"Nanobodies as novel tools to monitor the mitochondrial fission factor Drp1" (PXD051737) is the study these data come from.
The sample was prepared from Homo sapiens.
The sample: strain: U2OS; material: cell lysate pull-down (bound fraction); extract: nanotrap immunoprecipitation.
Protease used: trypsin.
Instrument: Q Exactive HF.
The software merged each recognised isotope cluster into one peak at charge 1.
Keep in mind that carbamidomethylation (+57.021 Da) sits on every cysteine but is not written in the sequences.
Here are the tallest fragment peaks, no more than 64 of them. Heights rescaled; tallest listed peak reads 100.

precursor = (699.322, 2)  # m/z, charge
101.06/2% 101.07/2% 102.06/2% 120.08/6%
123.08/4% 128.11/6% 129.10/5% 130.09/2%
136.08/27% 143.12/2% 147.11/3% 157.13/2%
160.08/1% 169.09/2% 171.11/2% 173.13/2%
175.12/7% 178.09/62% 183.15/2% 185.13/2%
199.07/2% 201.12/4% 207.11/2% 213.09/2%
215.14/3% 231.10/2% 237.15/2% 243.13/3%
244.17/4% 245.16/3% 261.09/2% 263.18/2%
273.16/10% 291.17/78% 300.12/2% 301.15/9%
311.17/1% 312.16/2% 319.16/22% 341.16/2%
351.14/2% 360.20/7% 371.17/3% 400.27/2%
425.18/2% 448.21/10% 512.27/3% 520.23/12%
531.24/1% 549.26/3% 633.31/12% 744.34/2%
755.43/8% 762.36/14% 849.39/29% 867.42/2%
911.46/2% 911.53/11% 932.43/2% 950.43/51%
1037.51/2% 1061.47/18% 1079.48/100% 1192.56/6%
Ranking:
* [+42.0106]-YIETSELCGGAR - moderate
Marked peaks:
mz,ion
1079.48,y(10)
291.17,a(2)
178.09,a(1)
950.43,y(9)
849.39,y(8)
136.08,imm. Y
319.16,b(2)
1061.47,y(10)-18
762.36,y(7)
520.23,y(5)
633.31,y(6)
448.21,b(3)
301.15,b(2)-18
175.12,y(1)
360.20,y(4)
1192.56,y(11)
215.14,internal IE-28
549.26,b(4)
243.13,internal IE
213.09,internal ET-18
102.06,imm. E
231.10,internal ET
744.34,y(7)-18
932.43,y(9)-18
531.24,b(4)-18